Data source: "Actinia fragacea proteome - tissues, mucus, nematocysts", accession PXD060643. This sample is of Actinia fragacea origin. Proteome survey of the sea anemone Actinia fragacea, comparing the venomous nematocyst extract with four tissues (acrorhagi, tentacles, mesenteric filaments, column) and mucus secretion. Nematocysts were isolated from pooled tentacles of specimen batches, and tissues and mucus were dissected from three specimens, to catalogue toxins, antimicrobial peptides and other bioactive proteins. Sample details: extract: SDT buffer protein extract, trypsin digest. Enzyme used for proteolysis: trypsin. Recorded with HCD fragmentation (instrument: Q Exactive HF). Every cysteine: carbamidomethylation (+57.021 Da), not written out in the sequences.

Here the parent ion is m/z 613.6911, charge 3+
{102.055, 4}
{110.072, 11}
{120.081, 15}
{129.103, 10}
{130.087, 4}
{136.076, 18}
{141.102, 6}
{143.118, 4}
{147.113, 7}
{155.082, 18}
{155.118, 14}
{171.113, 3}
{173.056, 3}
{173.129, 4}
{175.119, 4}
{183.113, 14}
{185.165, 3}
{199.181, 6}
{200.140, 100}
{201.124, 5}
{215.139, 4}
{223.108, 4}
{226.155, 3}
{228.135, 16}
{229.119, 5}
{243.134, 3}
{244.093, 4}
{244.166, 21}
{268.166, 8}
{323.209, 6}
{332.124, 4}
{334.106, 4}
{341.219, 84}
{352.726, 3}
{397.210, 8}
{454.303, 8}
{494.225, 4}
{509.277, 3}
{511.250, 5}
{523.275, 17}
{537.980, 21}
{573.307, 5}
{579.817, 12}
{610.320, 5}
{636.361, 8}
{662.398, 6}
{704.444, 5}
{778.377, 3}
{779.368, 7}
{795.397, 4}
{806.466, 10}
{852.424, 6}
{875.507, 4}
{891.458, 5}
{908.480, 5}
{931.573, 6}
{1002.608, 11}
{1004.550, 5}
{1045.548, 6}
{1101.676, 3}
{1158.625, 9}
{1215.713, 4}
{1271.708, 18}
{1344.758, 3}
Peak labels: y1 +K (147.113), y2 +P (244.166), y3 +P (341.219), y3++ (171.113), y4 +L (454.303), y6 +HL (704.444), y6++ (352.726), y8 +NL (931.573), y9 +A (1002.608), y10 +V (1101.676), y11 +N (1215.713), y12 +E (1344.758), y15++ +PGI (806.466), y15+++ (537.980), b2 +NI (228.135), b9 (908.480), y1-H2O (129.103), y1-NH3 (130.087), y2-H2O (226.155), y3-H2O (323.209), b9-NH3 (891.458), a2 (200.140), PG internal (155.082), IE-CO internal (215.139), IE internal (243.134), EN internal (244.093), IPG internal (268.166), PGIE internal (397.210), PGIEN internal (511.250), PGIENV internal (610.320), imm E (102.055), imm H (110.072)
First choice: NIPGIENVANLHLLPPK, confident
Formula: C84H139N23O23; Calculated monoisotopic mass: 1838.0414 Da; Precursor mass error: +5.5 ppm; Bond coverage: 11 of 16; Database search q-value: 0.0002; Protein match: Uncharacterized protein LOC116302625 (LOC116302625, A0A6P8IM05); Location: 213-229; Measured neutral mass: 1838.051 Da